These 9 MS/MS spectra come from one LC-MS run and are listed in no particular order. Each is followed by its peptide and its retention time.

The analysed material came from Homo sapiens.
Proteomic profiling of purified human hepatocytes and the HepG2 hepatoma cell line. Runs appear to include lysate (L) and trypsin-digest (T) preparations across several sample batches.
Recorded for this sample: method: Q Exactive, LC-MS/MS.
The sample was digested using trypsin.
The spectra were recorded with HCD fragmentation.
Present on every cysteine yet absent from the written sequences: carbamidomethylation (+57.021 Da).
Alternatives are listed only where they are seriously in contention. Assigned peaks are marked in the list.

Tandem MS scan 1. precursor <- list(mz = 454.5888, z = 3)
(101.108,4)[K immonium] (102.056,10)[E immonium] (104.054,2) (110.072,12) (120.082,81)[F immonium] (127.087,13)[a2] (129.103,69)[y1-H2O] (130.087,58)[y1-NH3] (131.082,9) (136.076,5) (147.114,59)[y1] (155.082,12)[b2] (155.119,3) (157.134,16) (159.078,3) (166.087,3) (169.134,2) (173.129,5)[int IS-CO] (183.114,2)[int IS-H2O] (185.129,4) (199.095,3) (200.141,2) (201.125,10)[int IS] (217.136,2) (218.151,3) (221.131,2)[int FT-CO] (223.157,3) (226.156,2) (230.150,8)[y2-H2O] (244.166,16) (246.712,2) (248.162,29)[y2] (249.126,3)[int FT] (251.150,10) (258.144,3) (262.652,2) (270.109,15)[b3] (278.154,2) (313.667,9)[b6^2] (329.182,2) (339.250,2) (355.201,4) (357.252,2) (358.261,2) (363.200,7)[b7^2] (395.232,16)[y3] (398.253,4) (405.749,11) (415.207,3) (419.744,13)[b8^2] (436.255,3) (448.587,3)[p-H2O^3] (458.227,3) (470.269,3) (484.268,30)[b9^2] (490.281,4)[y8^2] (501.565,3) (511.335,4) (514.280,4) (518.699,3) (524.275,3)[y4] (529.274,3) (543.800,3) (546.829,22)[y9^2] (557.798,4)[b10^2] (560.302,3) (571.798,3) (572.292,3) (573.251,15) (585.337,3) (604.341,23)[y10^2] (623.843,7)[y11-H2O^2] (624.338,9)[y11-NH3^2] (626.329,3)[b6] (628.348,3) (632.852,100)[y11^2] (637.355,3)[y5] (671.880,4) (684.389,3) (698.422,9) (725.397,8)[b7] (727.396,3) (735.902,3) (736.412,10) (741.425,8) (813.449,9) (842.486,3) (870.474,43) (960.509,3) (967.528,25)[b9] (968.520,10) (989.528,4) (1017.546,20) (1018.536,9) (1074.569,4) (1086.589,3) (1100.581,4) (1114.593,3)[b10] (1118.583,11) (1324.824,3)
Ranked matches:
- PGDISRVLEFTK (99%)
Retention time: 123.7 min

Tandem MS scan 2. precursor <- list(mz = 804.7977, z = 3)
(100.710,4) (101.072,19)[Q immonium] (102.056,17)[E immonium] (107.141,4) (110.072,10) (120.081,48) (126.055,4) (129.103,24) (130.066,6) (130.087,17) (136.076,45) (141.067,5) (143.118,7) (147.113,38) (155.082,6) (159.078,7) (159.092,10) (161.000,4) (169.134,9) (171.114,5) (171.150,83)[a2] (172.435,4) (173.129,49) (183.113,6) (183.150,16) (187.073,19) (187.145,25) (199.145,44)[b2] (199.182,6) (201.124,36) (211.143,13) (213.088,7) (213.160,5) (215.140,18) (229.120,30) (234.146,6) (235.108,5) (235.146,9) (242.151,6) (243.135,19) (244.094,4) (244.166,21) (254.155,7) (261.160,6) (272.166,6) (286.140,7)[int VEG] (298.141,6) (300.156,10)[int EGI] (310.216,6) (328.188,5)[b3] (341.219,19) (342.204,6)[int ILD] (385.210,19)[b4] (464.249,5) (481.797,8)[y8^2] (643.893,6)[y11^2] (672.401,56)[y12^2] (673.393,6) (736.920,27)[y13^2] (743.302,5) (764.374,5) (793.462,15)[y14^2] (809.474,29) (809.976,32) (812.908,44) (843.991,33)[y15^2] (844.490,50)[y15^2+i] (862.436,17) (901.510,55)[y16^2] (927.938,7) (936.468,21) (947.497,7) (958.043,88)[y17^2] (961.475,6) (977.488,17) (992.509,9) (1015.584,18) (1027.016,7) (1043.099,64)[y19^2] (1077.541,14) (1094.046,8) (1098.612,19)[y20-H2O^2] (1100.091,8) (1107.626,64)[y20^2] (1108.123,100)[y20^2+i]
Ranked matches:
- VVEGILDTLEGPNIPPIQRVPR (99%)
Retention time: 185.0 min

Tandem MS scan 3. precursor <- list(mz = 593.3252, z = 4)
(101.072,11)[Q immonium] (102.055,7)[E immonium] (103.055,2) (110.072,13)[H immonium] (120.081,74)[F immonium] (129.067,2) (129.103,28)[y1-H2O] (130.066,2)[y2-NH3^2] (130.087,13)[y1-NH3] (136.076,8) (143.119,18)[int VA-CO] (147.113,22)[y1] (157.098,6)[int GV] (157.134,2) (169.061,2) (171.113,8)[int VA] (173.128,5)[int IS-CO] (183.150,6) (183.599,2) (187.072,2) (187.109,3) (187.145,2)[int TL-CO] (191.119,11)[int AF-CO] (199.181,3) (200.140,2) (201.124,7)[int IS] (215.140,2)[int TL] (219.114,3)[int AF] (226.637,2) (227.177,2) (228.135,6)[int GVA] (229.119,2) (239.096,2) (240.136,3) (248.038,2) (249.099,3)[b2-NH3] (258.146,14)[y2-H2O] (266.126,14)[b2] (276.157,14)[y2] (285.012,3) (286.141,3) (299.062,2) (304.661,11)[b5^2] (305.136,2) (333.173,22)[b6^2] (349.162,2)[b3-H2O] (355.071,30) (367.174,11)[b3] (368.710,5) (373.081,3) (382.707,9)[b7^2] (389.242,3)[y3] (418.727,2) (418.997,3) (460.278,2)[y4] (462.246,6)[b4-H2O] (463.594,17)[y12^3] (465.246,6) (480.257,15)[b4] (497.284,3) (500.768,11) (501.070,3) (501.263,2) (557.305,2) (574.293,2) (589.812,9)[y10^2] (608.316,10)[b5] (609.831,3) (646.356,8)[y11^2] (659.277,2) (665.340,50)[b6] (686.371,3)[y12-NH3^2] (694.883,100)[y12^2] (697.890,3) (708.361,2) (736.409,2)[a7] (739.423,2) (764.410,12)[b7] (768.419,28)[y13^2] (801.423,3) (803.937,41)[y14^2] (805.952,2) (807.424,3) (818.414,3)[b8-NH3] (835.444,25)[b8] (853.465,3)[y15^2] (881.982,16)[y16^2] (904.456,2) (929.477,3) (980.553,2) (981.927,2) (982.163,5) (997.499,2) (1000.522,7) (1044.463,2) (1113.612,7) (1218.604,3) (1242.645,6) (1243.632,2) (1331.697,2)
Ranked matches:
- HQTLQGVAFPISREAFQALEK (99%)
Retention time: 169.5 min

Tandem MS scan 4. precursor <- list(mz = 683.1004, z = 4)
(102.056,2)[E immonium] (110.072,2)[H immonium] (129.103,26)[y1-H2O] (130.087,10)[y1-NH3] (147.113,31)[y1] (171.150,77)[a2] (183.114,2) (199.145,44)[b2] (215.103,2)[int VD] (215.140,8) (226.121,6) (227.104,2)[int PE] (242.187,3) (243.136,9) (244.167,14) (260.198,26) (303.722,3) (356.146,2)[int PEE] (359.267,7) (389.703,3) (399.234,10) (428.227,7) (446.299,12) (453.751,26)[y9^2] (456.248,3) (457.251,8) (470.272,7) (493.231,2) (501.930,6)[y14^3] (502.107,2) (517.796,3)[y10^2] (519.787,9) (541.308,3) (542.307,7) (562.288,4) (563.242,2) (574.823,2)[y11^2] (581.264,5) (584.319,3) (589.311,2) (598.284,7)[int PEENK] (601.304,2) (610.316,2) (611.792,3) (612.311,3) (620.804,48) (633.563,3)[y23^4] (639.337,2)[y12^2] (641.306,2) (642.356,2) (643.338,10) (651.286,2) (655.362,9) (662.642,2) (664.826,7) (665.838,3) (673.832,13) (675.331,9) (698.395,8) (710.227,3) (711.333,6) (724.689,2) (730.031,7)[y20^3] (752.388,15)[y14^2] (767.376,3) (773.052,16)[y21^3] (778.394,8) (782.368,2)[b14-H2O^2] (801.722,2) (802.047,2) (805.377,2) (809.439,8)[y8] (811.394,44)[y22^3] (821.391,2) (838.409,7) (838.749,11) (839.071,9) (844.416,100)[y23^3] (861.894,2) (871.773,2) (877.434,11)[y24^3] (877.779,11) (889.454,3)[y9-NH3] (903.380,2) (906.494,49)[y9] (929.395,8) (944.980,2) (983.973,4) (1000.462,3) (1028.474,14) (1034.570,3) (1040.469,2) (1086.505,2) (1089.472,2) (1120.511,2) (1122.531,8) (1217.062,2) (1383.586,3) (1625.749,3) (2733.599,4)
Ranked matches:
- VVVDEGQDREVPEENKPPSRHAGGK (99%)
Retention time: 42.0 min

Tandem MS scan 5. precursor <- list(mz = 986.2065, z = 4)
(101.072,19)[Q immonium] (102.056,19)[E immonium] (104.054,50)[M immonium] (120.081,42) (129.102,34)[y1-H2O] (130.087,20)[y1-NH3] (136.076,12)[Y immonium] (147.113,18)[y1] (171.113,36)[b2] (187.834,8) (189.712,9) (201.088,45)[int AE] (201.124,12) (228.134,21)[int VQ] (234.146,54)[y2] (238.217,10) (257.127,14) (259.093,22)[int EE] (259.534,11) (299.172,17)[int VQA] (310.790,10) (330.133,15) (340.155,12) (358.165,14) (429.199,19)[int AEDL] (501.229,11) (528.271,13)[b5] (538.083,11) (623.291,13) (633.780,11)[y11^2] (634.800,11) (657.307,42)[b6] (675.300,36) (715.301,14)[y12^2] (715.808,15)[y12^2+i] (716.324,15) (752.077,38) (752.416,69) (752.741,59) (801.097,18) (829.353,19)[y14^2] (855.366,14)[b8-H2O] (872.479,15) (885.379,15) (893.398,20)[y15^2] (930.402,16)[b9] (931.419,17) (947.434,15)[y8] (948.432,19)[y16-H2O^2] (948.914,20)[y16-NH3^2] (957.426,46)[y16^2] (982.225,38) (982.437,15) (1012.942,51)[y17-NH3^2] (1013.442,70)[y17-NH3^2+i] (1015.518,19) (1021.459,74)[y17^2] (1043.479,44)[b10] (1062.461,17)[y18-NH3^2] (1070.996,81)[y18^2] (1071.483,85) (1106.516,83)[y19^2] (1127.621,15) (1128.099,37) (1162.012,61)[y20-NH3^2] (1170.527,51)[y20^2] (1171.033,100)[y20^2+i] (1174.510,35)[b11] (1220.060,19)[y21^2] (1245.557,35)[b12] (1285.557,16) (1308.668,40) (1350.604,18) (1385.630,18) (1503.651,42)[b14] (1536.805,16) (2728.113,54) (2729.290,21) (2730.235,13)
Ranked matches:
- VAEDLESEGLMAEEVQAVQQQEVYGMMPRDETDSK (99%)
Retention time: 198.9 min

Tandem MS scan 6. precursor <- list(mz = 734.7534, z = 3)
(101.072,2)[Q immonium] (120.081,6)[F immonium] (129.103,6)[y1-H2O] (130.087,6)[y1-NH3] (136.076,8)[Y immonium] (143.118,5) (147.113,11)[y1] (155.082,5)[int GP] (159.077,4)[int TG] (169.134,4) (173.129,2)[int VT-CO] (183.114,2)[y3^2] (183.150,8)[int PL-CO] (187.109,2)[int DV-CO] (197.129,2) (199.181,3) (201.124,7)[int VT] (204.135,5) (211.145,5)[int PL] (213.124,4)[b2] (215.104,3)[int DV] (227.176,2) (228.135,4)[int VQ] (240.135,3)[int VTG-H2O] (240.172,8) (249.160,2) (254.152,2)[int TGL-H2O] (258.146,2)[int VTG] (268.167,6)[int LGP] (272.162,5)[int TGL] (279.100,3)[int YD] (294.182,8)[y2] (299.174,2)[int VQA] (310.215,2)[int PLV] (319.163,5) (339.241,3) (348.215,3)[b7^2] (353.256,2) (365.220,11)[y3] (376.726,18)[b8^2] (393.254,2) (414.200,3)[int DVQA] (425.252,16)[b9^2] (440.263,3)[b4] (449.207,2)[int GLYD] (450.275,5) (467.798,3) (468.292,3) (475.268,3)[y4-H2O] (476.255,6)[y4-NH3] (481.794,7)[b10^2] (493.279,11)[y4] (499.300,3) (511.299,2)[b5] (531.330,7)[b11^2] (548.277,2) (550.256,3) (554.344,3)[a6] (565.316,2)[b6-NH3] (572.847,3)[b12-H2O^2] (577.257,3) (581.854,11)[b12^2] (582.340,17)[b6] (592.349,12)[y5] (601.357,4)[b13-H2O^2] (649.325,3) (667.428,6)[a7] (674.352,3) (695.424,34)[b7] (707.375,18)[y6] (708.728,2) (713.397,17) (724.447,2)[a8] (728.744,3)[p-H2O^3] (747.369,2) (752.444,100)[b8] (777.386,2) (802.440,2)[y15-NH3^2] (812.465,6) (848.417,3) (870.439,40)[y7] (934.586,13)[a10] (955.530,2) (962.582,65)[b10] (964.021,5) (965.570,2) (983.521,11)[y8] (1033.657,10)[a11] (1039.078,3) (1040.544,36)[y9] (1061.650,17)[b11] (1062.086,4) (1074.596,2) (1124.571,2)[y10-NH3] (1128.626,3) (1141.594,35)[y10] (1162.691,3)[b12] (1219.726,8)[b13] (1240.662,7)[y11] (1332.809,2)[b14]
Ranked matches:
- [Acetyl]-AVARAALGPLVTGLYDVQAFK (99%)
Retention time: 210.2 min

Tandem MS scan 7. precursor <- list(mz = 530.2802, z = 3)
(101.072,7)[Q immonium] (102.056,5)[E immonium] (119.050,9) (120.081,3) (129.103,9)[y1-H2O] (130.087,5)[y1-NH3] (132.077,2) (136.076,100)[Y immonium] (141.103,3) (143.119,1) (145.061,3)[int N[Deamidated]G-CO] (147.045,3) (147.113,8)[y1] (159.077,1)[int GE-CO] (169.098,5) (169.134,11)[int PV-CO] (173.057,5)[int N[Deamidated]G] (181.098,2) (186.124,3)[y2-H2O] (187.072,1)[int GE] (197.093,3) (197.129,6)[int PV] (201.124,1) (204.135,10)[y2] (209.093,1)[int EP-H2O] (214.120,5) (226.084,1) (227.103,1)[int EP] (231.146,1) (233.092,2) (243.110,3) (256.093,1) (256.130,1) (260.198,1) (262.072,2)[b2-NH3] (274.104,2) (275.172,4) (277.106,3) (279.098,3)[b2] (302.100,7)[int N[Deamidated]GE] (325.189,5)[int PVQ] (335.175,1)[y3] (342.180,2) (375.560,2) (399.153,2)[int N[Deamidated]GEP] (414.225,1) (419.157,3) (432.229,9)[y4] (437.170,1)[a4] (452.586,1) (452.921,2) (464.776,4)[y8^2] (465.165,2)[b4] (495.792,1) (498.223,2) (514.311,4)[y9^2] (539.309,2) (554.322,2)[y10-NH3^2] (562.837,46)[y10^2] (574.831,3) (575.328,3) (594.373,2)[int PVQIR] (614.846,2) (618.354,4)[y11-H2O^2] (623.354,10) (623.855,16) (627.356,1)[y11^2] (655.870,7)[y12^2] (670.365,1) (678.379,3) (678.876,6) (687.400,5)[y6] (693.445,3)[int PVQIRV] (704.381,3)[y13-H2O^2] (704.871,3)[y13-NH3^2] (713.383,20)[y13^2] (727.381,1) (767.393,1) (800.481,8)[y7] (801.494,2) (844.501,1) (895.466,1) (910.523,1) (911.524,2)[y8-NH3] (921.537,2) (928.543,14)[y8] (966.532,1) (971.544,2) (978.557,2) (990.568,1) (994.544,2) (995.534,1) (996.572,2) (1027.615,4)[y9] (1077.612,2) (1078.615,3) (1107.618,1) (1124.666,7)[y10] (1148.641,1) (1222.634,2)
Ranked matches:
- YN[Deamidated]GEPVQIRVPMGK (99%)
Retention time: 106.7 min

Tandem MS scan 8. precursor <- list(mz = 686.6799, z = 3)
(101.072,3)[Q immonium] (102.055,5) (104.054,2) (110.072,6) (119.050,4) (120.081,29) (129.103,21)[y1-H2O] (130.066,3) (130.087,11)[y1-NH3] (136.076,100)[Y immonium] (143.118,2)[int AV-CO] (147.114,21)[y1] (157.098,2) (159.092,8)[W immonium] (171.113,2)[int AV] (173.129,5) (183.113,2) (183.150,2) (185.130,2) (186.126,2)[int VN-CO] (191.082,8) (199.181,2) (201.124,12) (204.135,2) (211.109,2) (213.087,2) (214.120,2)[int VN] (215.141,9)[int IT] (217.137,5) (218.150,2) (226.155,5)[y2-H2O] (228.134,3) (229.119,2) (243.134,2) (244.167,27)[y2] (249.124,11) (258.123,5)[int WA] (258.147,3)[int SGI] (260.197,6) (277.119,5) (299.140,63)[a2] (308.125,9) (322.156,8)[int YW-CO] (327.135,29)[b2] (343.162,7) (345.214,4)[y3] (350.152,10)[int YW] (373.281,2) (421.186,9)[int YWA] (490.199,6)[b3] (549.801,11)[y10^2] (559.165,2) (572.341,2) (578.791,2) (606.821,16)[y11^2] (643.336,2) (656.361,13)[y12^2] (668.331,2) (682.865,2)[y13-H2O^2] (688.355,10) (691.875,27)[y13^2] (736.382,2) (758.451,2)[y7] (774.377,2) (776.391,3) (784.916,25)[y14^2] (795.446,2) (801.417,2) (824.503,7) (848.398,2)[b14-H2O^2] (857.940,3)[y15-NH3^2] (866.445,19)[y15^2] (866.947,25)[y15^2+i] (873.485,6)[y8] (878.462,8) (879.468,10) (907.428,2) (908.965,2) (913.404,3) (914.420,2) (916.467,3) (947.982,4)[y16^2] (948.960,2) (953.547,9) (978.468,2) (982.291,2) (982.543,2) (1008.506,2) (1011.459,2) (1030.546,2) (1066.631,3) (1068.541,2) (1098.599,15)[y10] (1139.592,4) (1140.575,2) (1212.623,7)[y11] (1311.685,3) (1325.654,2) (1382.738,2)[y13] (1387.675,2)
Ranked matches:
- YYYWAVNPQDRSGITPK (99%)
Likely interfering peptide: SGYIESVQHILK [z=2] - y2 at 260.197, b3 at 308.125, y3 at 373.281, y7 at 824.503, y8 at 953.547, y9 at 1066.631
Retention time: 119.7 min

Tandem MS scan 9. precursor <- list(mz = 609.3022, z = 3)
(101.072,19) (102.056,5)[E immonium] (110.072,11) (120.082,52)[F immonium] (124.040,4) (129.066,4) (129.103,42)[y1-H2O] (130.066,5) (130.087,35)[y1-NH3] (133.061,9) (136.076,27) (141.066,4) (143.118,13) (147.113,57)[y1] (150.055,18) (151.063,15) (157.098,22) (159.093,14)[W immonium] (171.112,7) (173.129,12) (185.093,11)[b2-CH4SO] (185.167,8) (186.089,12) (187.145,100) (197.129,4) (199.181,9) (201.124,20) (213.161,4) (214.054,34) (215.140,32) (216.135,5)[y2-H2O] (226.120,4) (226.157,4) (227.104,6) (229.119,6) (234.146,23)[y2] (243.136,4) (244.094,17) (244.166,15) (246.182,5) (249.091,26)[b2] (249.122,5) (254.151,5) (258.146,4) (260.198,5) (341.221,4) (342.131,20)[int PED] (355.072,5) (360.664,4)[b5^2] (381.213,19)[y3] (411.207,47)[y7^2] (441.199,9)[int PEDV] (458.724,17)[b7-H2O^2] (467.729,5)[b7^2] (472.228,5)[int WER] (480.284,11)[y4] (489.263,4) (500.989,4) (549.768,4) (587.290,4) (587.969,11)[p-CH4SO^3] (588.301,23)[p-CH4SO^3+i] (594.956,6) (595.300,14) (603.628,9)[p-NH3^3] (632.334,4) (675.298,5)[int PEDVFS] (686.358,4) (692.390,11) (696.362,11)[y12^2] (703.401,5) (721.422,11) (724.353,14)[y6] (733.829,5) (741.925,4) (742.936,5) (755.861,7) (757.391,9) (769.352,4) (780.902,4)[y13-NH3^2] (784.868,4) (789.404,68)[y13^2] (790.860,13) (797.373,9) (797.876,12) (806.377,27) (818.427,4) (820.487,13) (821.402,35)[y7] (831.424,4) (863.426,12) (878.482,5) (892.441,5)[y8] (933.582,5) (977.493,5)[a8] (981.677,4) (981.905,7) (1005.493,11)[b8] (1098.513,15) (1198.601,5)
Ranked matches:
- TM[Oxidation]WERLTAPEDVFSK (99%)
Retention time: 135.7 min